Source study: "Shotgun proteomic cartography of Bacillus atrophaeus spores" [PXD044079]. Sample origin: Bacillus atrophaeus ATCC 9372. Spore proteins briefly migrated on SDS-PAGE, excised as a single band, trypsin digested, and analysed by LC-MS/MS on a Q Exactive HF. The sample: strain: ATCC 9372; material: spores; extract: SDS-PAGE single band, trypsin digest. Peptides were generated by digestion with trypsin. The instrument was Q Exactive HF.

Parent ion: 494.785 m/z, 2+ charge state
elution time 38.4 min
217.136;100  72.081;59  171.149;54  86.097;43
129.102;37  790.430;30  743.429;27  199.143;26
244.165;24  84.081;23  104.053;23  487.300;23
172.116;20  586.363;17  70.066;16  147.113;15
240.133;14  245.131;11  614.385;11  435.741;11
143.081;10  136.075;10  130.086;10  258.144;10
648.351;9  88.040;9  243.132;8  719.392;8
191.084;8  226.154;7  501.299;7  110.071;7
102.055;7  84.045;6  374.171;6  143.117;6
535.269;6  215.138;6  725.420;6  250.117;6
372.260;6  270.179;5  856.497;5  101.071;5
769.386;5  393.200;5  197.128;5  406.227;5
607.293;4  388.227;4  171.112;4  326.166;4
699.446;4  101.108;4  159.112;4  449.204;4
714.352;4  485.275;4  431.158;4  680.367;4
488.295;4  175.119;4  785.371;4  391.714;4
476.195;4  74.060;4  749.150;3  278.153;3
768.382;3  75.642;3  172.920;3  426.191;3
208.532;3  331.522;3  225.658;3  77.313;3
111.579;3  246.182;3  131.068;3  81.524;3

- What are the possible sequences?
  VVAAIETASK
Confidence: 85%
Not ruled out: something else (15%)

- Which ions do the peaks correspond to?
  72.081 -> immonium V; 74.060 -> immonium T; 84.045 -> immonium E-H2O; 84.081 -> immonium K-NH3; 86.097 -> immonium L/I; 101.108 -> immonium K; 102.055 -> immonium E; 129.102 -> y1-H2O+; 130.086 -> y1-NH3+; 147.113 -> y1+; 171.149 -> a2+; 199.143 -> b2+; 270.179 -> b3+; 406.227 -> y4+; 535.269 -> y5+; 648.351 -> y6+; 719.392 -> y7+; 790.430 -> y8+
Likely also present: MIEIEKPK (2+, m/z 494.28): 244.165 -> y2+; 245.131 -> b2+; 372.260 -> y3+; 374.171 -> b3+; 501.299 -> y4+; 614.385 -> y5+; 743.429 -> y6+